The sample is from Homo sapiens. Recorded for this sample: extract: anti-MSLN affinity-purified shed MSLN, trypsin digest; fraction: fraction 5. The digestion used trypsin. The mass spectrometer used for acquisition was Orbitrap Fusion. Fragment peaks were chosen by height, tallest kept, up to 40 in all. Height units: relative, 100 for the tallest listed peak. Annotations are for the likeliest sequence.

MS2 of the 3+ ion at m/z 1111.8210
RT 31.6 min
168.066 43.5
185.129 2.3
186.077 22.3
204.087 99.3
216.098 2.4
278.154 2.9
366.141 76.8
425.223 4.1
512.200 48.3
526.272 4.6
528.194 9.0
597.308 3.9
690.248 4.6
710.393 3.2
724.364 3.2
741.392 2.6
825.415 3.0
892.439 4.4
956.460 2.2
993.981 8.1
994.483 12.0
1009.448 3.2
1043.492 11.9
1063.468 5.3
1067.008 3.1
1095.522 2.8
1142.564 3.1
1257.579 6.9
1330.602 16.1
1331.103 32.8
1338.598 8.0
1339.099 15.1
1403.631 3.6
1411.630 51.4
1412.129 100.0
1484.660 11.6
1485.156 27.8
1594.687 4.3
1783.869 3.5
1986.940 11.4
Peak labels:
* 278.154 = y2
* 425.223 = y3
* 526.272 = y4
* 597.308 = y5
* 710.393 = y6
* 825.415 = y7
* 956.460 = y8
* 1043.492 = y9
* 1142.564 = y10
* 185.129 = b2
* 741.392 = b7
* 724.364 = b7-NH3
* 168.066 = ox HexNAc-2H2O
* 186.077 = ox HexNAc-H2O
* 204.087 = ox HexNAc
* 366.141 = ox HexHexNAc
* 512.200 = ox HexHexNAcFuc
* 528.194 = ox Hex2HexNAc
* 892.439 = Y0(2+)
* 993.981 = Y1(2+)
* 1067.008 = Y1+Fuc(2+)
* 1095.522 = Y2(2+)
* 1257.579 = Y4(2+)
* 1338.598 = Y5(2+)
* 1783.869 = Y0
* 1986.940 = Y1
* 216.098 = SQ internal
* 994.483 = Y1(2+) 13C
* 1339.099 = Y5(2+) 13C
Putative IDs:
- ALSQQNVSMDLATFMK plus an N-glycan near 1550 Da; its composition is open, probable
Neutral mass: 3332.441 Da